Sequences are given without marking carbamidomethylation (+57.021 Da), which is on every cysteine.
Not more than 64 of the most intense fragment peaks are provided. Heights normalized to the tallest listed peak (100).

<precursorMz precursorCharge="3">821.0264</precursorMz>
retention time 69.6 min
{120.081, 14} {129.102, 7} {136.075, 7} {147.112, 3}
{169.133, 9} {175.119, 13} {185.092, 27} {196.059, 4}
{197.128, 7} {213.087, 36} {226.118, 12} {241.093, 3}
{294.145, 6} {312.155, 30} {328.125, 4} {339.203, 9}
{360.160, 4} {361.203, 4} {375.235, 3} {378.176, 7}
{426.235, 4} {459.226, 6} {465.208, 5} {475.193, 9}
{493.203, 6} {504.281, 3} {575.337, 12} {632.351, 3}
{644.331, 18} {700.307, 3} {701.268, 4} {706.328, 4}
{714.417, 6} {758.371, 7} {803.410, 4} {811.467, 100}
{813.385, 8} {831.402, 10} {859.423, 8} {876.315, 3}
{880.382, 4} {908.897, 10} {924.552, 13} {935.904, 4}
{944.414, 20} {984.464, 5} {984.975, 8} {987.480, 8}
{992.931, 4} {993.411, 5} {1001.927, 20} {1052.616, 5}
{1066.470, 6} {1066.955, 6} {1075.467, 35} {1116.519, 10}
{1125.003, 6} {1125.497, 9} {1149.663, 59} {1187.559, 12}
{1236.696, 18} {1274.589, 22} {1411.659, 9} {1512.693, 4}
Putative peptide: DPVFDAGSCTHSAEQTNPWWR [very strong]
Mods: only the fixed ones
Chemical formula: C107H149N31O35S
Share of listed intensity explained: 52%
From protein: Fucose binding lectin (B5AXH0)
Position in protein: 52-72
Measured neutral mass: 2460.057 Da
Order taken from the database: D1-P2, S8-C9, P18-W19
Peak labels: 120.081: immonium F; 169.133: PV-CO internal; 175.119: y1; 185.092: a2; 197.128: PV internal; 213.087: b2; 294.145: b3-H2O; 312.155: b3; 361.203: y2; 459.226: b4; 644.331: y4; 706.328: y11++; 758.371: y5; 859.423: y6; 880.382: y14++; 908.897: y15++; 935.904: y16-NH3++; 944.414: y16++; 987.480: y7; 992.931: y17-H2O++; 993.411: y17-NH3++; 1001.927: y17++; 1066.470: y18-H2O++; 1066.955: y18-NH3++; 1075.467: y18++; 1116.519: y8; 1125.003: y19++; 1125.497: y19++ isotope; 1187.559: y9; 1274.589: y10; 1411.659: y11; 1512.693: y12
Apparently also in the isolation window: GGSGFSPQLPPIETVR (2+), giving 375.235: y3; 493.203: b6; 504.281: y4; 714.417: y6; 811.467: y7; 831.402: b9; 924.552: y8; 1052.616: y9; 1149.663: y10; 1236.696: y11

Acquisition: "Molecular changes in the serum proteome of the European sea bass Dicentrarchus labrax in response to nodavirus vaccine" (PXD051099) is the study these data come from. Source organism: Dicentrarchus labrax. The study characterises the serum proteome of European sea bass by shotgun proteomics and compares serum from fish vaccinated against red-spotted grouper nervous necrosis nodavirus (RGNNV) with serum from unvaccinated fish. Sample conditions: material: blood serum. Protease used: trypsin. Instrument for these spectra: Orbitrap Exploris 480.